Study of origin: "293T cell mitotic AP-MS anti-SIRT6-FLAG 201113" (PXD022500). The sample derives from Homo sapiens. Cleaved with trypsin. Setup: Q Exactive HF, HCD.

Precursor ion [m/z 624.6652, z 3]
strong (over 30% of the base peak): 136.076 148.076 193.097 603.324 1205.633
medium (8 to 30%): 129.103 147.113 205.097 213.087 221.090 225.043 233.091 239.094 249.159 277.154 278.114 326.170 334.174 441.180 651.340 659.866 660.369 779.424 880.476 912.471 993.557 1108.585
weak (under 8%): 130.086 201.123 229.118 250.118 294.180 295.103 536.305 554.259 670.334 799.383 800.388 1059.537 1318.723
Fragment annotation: y1 +K = 147.113 | y2 +F = 294.180 | y4 +EL = 536.305 | y5 +D = 651.340 | y5(2+) = 326.170 | y6 +K = 779.424 | y7 +T = 880.476 | y8 +I = 993.557 | y9 +D = 1108.585 | y10 +P = 1205.633 | y10(2+) = 603.324 | y11 +L = 1318.723 | y11(2+) = 659.866 | b1 +(cam)-Y = 221.090 | b2 +G = 278.114 | b3 +Y = 441.180 | b4 +I = 554.259 | y1-H2O = 129.103 | y1-NH3 = 130.086 | y2-NH3 = 277.154 | a1 = 193.097 | a2 = 250.118 | internal DI-CO = 201.123 | internal PD = 213.087 | internal DI = 229.118 | internal GYI = 334.174 | internal PDITKD = 670.334 | imm(Y) = 136.076
Top candidate: (cam)-YGYILPDITKDELFK
Assignment confidence: highly likely
Mods: carbamidomethylation on the N-terminus; Molecular formula: C89H134N18O26; Monoisotopic mass: 1870.9717 Da; Precursor error: +1.1 ppm; Share of listed intensity explained: 73%; Cleavages seen: 13 of 14; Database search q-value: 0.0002; Protein: Large ribosomal subunit protein uL15m (MRPL15, Q9P015); Measured neutral mass: 1870.974 Da; Order taken from the database: E12-L13